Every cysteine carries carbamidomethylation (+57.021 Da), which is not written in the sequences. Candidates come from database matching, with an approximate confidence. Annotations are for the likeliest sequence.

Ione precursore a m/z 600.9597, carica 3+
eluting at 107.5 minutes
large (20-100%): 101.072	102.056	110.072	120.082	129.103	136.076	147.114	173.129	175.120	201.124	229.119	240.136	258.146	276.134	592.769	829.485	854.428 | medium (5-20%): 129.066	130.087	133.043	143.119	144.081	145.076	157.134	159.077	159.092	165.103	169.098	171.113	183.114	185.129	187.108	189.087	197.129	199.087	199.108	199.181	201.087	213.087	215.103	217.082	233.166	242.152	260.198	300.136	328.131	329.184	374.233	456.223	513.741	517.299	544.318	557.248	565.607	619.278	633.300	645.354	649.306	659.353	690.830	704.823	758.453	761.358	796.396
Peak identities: y1+ +R 175.120 | y5+ 544.318 | y6+ +D 659.353 | y7+ +H 796.396 | y8++ +D 456.223 | y9++ +N[Deamidated] 513.741 | y10++ +S 557.248 | y11++ +A 592.769 | y12++ +I 649.306 | b2+ +EV 229.119 | y13-NH3++ 704.823 | a1+ 102.056 | a2+ 201.124 | immonium Q 101.072 | immonium H 110.072 | immonium F 120.082
Likeliest peptide: EVFQIASN[Deamidated]DHDAAINR [99%]
Mods: deamidation on N8; Monoisotopic mass: 1799.8438 Da; Mass error: +7.4 ppm; Source protein: DCC-interacting protein 13-alpha (APPL1, Q9UKG1); Residues: 131-146; Organism: Homo sapiens

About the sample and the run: The sample material stems from Homo sapiens. Experimental condition: material: colorectal tissue, microdissected cells (FFPE); clinical group: cancer. Protease used: trypsin. Peptide fragmentation: HCD.